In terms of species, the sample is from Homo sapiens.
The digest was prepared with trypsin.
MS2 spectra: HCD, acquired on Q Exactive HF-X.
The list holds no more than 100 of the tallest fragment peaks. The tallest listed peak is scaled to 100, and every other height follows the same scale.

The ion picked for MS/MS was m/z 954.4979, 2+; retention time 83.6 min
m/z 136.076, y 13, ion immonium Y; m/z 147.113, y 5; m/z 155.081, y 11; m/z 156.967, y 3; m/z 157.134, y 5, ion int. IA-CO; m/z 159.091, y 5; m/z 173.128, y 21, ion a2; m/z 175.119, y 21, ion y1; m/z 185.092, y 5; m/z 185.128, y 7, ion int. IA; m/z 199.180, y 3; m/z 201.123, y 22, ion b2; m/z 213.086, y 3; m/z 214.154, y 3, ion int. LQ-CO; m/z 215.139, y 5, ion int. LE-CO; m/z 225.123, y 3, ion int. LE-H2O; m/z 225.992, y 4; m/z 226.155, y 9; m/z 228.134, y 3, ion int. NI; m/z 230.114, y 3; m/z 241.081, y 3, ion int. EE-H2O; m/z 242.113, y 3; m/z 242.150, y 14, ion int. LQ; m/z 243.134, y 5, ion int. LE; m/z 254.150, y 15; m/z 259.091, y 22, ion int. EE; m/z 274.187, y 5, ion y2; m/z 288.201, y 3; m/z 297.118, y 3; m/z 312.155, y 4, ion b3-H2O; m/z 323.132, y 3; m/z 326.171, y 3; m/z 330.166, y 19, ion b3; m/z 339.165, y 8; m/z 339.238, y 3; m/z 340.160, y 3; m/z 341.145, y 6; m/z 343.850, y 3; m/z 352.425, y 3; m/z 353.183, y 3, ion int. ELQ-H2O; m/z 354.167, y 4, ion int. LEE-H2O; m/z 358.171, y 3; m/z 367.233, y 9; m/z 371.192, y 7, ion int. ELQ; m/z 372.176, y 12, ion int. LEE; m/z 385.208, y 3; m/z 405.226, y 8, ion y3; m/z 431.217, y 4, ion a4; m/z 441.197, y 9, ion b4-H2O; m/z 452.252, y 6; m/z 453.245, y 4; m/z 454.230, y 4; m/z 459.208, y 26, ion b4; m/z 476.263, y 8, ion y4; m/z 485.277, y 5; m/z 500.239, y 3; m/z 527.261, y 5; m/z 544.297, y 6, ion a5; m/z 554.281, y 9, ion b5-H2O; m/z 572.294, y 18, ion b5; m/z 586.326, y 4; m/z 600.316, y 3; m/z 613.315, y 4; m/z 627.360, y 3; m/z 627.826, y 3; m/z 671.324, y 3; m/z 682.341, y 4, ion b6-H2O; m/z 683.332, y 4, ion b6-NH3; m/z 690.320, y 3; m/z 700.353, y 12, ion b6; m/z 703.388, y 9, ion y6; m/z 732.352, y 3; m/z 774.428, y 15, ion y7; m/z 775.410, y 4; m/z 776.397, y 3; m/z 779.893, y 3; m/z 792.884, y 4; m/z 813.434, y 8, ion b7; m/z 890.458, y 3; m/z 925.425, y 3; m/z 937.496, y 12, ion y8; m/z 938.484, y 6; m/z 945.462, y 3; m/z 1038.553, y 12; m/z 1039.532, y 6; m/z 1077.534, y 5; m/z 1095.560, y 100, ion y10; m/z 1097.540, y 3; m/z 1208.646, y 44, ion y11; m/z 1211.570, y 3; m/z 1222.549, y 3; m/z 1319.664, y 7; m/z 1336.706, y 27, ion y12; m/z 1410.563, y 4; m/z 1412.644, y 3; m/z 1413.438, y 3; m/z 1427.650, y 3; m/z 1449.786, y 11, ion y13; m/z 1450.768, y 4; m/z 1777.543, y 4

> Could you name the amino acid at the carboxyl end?
Arginine, written R.

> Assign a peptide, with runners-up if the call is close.
SLEELQIGTYANIAMVR
ID confidence: confident

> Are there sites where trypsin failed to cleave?
Zero.

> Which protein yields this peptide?
5'-AMP-activated protein kinase subunit gamma-1 (PRKAG1, P54619), residues 192 to 208.

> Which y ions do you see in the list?
y1, y2, y3, y4, y6, y7, y8, y10, y11, y12 and y13.

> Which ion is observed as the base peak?
The peak at m/z 1095.560 belongs to y10, i.e. the last 10 residues (GTYANIAMVR), charge 1+.